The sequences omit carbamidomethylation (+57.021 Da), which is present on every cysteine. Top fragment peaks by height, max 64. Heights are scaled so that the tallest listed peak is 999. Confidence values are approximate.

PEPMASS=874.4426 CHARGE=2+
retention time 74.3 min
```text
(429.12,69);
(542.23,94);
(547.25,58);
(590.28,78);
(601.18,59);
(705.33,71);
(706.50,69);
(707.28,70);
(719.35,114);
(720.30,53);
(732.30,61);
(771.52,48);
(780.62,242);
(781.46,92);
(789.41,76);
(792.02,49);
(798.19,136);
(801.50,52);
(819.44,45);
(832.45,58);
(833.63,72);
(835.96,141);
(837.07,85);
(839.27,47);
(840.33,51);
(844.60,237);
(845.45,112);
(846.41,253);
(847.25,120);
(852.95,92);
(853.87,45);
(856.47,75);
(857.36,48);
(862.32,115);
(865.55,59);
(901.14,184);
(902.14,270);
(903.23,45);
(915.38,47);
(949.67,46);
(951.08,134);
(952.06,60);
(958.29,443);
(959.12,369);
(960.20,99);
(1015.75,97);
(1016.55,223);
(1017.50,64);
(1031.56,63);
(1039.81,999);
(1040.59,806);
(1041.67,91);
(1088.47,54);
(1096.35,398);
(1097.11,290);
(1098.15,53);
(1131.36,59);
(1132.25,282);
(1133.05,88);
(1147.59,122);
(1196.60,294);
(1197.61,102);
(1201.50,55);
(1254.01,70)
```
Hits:
#1 SGVEEVMGLGELSALEK - probable
Theoretical neutral mass: 1746.8710 Da | Mass error: -0.2 ppm | Cleavages seen: 5 of 16 | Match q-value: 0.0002 | Precursor neutral mass: 1746.871 Da | Order not fixed by the main ion series: S1-V6, G8-L9, G10-E11, S13-K17
Labelled peaks: y5 = 547.25, y8 = 846.41, y10 = 1016.55, y11 = 1147.59, b6 = 601.18, b7 = 732.30, b9 = 902.14, b11 = 1088.47, b12 = 1201.50, y8 isotope = 847.25, b9 isotope = 903.23, y10 isotope = 1017.50

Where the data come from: Digested with trypsin. The technique used to fragment the peptides was CID. Fragment masses are of low resolution, good to about 0.5 m/z.